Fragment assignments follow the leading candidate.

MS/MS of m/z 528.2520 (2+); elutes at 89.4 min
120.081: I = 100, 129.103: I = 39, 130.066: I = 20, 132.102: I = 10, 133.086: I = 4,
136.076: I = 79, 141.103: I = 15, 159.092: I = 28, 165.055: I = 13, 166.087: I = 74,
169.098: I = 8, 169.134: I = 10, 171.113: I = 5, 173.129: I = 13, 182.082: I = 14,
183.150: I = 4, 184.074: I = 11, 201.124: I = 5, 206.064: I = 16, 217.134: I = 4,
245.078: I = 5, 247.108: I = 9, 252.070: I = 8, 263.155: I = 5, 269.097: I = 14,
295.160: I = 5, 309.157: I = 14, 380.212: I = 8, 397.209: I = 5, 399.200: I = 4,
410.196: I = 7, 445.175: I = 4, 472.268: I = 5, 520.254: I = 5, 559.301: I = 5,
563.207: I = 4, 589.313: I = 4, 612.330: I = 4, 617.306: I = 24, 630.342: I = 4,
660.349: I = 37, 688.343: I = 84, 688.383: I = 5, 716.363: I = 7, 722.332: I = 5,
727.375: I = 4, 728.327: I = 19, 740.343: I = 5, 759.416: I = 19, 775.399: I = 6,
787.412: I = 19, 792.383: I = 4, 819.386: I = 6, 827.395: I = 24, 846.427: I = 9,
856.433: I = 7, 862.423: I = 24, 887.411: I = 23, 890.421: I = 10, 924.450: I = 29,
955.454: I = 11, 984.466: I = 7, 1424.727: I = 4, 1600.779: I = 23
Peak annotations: imm(F) = 120.081, a2 = 141.103, y1 = 166.087, b2 = 169.098, y2 = 269.097, b4 = 472.268, FRSE internal = 520.254, b5 = 559.301, PFRSE internal = 617.306, a6 = 660.349, b6 = 688.343, y6-H2O = 722.332, y6 = 740.343, a7 = 759.416, b7 = 787.412, a8 = 862.423, y7 = 887.411, b8 = 890.421, y8 = 984.466
Peptide: APFRSEVCF
Confidence: secure
Calculated mass: 1054.4906 Da | Error: -1.1 ppm | From protein: Guanine nucleotide-binding protein-like 3 (GNL3, Q9BVP2) | Residues: 227-235 | Organism: Homo sapiens | Precursor neutral mass: 1054.489 Da

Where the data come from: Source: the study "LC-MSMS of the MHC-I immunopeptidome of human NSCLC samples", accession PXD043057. The sample was taken from Homo sapiens. Recorded for this sample: material: lung tumor tissue; clinical group: non-small cell lung carcinoma; extract: MHC class I immunoprecipitation (W6/32), eluted peptides. Was there a digestion step? No, the peptides were measured without protease treatment. Recorded on orbitrap.